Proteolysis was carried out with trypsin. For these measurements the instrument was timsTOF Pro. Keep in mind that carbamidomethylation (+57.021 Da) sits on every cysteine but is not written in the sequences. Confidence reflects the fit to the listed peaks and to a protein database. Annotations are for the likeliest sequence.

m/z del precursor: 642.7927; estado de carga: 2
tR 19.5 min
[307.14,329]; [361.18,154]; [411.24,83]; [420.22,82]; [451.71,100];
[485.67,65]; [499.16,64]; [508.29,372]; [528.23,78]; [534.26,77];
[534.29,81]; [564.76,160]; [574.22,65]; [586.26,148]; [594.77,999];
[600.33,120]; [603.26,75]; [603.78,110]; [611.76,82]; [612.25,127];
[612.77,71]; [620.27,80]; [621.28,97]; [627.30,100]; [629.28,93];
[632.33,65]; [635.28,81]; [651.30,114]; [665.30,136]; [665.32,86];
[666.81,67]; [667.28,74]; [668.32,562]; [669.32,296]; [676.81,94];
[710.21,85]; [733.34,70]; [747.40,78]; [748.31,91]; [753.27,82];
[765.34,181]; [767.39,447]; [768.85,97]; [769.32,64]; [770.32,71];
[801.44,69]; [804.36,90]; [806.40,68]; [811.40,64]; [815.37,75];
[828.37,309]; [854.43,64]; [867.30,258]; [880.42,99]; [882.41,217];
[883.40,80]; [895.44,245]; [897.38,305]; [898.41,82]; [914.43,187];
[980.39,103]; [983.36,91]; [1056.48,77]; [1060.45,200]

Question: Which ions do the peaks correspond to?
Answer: y3 411.24, y4 508.29, y8^2 528.23, y5-17 651.30, y5 668.32, y6 767.39, y7 895.44

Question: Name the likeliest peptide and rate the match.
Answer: GTACQVCPVHR
Certainty: 99%

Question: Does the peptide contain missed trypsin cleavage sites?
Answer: No missed cleavages.

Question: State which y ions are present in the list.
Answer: y3, y4, y5, y6, y7 and y8.

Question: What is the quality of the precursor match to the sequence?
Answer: Referenced to the computed m/z of 642.8004, the error is -12.0 ppm.

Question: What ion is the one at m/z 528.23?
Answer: What appears at m/z 528.23 is y8^2, namely the last 8 residues (CQVCPVHR), charge 2+.